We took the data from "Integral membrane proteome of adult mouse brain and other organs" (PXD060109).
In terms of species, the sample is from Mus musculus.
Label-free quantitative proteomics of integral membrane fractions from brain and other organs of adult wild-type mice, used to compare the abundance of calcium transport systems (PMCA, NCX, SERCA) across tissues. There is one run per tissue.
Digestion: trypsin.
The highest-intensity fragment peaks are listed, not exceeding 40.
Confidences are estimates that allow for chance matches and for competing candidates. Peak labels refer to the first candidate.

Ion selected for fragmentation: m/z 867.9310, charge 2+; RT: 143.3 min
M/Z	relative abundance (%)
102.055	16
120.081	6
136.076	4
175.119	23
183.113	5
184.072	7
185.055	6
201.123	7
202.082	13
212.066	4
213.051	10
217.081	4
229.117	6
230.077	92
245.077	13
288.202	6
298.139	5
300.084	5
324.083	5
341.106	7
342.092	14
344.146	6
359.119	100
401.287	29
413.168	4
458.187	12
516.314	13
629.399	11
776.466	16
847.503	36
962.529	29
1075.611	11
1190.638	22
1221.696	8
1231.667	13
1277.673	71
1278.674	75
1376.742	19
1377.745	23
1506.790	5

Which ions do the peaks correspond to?
175.119	y1
288.202	y2
401.287	y3
516.314	y4
629.399	y5
776.466	y6
847.503	y7
962.529	y8
1075.611	y9
1190.638	y10
1277.673	y11
1376.742	y12
230.077	b2
359.119	b3
458.187	b4
212.066	b2-H2O
213.051	b2-NH3
341.106	b3-H2O
342.092	b3-NH3
202.082	a2
201.123	int(EV-CO)
217.081	int(DE-CO)
229.117	int(EV)
245.077	int(DE)
344.146	int(DEV)
102.055	Imm-E
120.081	Imm-F
1278.674	y11 isotope
1377.745	y12 isotope

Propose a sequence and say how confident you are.
NDEVSS(+27.99)LDAFLDLIR
How sure: 0.90
Close rivals: none

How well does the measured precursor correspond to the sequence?
Theory gives m/z 867.9309; the error is then +0.1 ppm.

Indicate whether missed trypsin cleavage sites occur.
None were missed.

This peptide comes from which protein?
Excitatory amino acid transporter 2 (Slc1a2, P43006), residues 159 to 173.

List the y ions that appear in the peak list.
y1, y2, y3, y4, y5, y6, y7, y8, y9, y10, y11 and y12.